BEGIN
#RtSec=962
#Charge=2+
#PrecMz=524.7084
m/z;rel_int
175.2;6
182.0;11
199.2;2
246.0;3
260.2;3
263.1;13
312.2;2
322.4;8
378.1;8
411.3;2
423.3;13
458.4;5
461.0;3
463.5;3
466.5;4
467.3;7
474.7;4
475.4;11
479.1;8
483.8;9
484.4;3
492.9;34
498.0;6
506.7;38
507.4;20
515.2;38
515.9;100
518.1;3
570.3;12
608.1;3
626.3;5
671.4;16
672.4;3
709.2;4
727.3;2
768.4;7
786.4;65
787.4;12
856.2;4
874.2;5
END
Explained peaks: 175.2 (y1 +R); 322.4 (y2 +F); 423.3 (y3 +T); 570.3 (y4 +M[Oxidation]); 671.4 (y5 +T); 786.4 (y6 +D); 467.3 (y7++ +M[Oxidation]); 263.1 (b2 +DM[Oxidation]); 378.1 (b3 +D); 479.1 (b4 +T); 626.3 (b5 +M[Oxidation]); 727.3 (b6 +T); 768.4 (y6-H2O); 709.2 (b6-H2O); 856.2 (b7-H2O); 515.9 (precursor-H2O++); 672.4 (y5 13C); 787.4 (y6 13C)
Rank 1: DM[Oxidation]DTM[Oxidation]TFR
Posterior probability: 0.99
Modifications: oxidation on M2 and oxidation on M5; Calculated mass: 1047.4001 Da; Precursor error: +2.0 ppm; Backbone bonds with an ion: 7 of 7; Order taken from the database: none

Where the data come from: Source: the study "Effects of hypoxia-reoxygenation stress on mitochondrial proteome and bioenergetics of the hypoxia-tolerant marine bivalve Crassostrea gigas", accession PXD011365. The biological source of the sample is Magallana gigas. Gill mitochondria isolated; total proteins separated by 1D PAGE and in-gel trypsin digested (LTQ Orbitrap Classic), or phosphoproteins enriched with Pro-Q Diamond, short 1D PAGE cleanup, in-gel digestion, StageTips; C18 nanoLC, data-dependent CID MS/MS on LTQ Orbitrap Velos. Recorded for this sample: material: gill mitochondria. Enzyme used for proteolysis: trypsin. Frag. method: CID. Fragments were measured at unit resolution, so match them within 0.5 m/z.